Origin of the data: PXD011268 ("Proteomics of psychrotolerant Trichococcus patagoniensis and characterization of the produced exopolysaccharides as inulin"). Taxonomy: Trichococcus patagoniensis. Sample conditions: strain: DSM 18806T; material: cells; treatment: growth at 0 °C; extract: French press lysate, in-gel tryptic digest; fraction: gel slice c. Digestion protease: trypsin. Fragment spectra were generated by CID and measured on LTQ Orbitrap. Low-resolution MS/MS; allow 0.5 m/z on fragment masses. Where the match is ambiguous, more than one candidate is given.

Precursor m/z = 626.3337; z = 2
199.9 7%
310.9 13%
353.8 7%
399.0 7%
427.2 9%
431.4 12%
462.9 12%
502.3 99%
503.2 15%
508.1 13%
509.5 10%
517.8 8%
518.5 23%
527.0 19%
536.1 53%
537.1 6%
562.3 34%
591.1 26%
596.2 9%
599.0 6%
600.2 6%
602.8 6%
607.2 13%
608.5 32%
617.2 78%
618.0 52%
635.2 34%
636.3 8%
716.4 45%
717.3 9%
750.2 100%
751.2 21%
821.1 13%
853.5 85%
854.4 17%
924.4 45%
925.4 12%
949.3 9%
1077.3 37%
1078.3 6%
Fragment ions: 431.4 (y4); 502.3 (y5 +A); 716.4 (y7 +VD); 853.5 (y8 +H); 427.2 (y8++); 924.4 (y9 +A); 462.9 (y9++); 527.0 (y10++ +Q); 562.3 (y11++ +A); 591.1 (y12++ +G); 199.9 (b3 +AGA); 399.0 (b5 +QA); 536.1 (b6 +H); 635.2 (b7 +V); 750.2 (b8 +D); 821.1 (b9 +A); 949.3 (b11 +GA); 1077.3 (b12 +K); 600.2 (y6-NH3); 517.8 (y10-H2O++); 310.9 (b4-NH3); 607.2 (a7); 503.2 (y5 isotope); 537.1 (b6 isotope); 636.3 (b7 isotope); 717.3 (y7 isotope); 751.2 (b8 isotope); 854.4 (y8 isotope); 925.4 (y9 isotope); 1078.3 (b12 isotope)
Best hit: AGAQAHVDAGAKR (very high)
Elemental formula: C51H86N20O17; Explained intensity: 77%; Bond coverage: 11 of 12; Taxon: Trichococcus patagoniensis